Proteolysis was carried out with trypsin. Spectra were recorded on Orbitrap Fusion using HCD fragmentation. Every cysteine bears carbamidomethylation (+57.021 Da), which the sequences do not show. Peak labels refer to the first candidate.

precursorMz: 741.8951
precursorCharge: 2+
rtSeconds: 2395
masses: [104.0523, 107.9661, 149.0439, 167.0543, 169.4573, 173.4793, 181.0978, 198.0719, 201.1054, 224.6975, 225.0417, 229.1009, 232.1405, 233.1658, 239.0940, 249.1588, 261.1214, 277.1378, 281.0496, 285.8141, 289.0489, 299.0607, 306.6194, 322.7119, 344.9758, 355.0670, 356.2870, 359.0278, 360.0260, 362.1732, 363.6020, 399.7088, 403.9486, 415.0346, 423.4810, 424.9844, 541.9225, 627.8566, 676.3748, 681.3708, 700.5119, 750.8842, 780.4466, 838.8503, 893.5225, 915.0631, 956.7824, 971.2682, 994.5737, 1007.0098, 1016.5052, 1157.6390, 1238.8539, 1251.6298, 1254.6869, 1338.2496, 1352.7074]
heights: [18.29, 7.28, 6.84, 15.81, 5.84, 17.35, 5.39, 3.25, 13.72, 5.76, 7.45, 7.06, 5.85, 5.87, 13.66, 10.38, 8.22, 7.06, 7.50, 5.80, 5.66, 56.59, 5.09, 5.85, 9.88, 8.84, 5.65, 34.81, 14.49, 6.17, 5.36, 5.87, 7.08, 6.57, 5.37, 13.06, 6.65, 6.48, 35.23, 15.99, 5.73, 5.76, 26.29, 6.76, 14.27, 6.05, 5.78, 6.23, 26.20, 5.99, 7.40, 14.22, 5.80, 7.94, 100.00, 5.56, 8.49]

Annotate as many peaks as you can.
y5 (681.3708), y6 +V (780.4466), y7 +I (893.5225), y8 +T (994.5737), y9 +Y (1157.6390), y10 +P (1254.6869), y10 2+ (627.8566), y11 2+ +P (676.3748), b2 +MP (229.1009), a2 (201.1054), int. PYT (362.1732), immonium M (104.0523)

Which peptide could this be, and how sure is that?
  MPPYTIVYFPVR (99%)